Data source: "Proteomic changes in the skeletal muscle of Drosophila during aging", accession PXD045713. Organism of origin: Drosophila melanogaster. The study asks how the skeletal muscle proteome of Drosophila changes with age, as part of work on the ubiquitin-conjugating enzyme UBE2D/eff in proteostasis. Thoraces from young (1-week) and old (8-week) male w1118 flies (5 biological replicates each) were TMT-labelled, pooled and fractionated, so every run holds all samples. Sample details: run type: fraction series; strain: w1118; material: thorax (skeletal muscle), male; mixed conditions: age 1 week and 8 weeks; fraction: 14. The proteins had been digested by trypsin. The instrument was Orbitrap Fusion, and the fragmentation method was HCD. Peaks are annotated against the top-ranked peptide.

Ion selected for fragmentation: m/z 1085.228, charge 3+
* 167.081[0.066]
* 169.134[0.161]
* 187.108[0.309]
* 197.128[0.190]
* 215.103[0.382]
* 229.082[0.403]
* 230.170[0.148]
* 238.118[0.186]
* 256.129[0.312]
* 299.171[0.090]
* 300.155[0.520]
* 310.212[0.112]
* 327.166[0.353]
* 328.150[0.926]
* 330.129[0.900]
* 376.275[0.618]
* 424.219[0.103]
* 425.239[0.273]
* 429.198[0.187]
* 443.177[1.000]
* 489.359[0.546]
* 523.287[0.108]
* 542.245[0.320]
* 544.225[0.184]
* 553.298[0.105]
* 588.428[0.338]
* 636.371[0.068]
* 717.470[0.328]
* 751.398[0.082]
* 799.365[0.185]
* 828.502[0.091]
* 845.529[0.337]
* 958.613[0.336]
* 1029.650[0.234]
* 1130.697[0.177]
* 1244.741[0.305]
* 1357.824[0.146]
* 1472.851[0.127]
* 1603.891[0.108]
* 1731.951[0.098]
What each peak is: 169.134 VP-28 internal, 187.108 DV-28 internal, 197.128 VP internal, 215.103 DV internal, 229.082 b2, 230.170 whole tag, 238.118 PSA-18 internal, 256.129 PSA internal, 300.155 a3, 310.212 PVL internal, 327.166 PSAA internal, 328.150 b3, 330.129 DVD internal, 376.275 y1, 424.219 PSAAP internal, 425.239 PVLD internal, 429.198 DVDV internal, 443.177 b4, 489.359 y2, 523.287 PSAAPV internal, 542.245 b5, 553.298 PVLDGA internal, 588.428 y3, 717.470 y4, 828.502 y5-17, 845.529 y5, 958.613 y6, 1029.650 y7, 1130.697 y8, 1244.741 y9, 1357.824 y10, 1472.851 y11
Assignment: (+42.01)-ADVDVDVPSAAPVLDGAM(+15.99)DINTALQEVLK(+229.16) - 95%
Modified residues: acetylation on the N-terminus, oxidation on M18 and a TMT 6/10/11-plex tag on K29
Calculated mass: 3252.6638 Da
Share of listed intensity explained: 92%
Bond coverage: 15 of 28
Observed mass: 3252.662 Da
Residues whose order the peaks leave open: A1-D2, D6-M18